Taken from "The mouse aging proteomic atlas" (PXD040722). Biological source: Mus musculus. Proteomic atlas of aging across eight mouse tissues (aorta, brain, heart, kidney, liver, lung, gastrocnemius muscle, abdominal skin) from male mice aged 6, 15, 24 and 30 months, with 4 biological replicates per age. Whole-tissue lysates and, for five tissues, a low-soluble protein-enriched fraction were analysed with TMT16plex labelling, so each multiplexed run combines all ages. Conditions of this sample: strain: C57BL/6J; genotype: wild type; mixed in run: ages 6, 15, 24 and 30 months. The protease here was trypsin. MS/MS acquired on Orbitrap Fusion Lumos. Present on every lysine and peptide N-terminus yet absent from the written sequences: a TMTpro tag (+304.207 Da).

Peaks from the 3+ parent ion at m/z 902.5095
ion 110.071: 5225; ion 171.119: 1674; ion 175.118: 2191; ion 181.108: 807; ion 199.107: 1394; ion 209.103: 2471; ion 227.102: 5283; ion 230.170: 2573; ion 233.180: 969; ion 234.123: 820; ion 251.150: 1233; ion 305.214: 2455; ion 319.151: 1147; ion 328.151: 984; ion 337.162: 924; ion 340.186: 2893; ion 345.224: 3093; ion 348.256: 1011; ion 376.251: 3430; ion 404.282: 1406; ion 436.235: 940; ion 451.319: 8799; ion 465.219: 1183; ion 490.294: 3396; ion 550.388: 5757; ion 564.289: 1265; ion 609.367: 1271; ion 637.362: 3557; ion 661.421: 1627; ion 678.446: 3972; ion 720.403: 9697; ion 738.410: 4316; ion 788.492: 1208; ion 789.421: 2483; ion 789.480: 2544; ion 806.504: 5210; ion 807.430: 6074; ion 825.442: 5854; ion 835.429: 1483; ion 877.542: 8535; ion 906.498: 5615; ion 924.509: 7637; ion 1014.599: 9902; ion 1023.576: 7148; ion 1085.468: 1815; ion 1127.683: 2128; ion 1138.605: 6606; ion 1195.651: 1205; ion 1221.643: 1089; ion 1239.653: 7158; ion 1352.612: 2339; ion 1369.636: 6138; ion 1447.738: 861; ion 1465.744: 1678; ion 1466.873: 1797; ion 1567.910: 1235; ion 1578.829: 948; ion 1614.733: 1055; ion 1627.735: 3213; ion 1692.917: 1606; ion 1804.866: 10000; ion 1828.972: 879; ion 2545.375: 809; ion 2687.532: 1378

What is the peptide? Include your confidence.
ANFTSVVDTPEIIHAQQVK (prob. 0.99)

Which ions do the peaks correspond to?
110.071 (imm(H)) | 181.108 (int. HA-CO) | 199.107 (int. TP) | 209.103 (int. HA) | 227.102 (int. PE) | 251.150 (int. IH) | 305.214 (tag ion) | 328.151 (int. TPE) | 337.162 (int. HAQ) | 340.186 (int. PEI) | 348.256 (a1) | 376.251 (b1) | 451.319 (y1) | 465.219 (int. HAQQ) | 490.294 (b2) | 550.388 (y2) | 609.367 (a3) | 637.362 (b3) | 661.421 (y3-NH3) | 678.446 (y3) | 720.403 (b4-H2O) | 738.410 (b4) | 788.492 (y4-H2O) | 789.480 (y4-NH3) | 806.504 (y4) | 807.430 (b5-H2O) | 825.442 (b5) | 877.542 (y5) | 906.498 (b6-H2O) | 924.509 (b6) | 1014.599 (y6) | 1023.576 (b7) | 1127.683 (y7) | 1138.605 (b8) | 1221.643 (b9-H2O) | 1239.653 (b9) | 1447.738 (b11-H2O) | 1465.744 (b11) | 1466.873 (y10) | 1567.910 (y11) | 1578.829 (b12) | 1828.972 (b14)

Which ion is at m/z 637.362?
That peak, m/z 637.362, is b3: the first 3 residues (ANF), charge 1+.

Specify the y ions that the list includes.
y1, y2, y3, y4, y5, y6, y7, y10 and y11.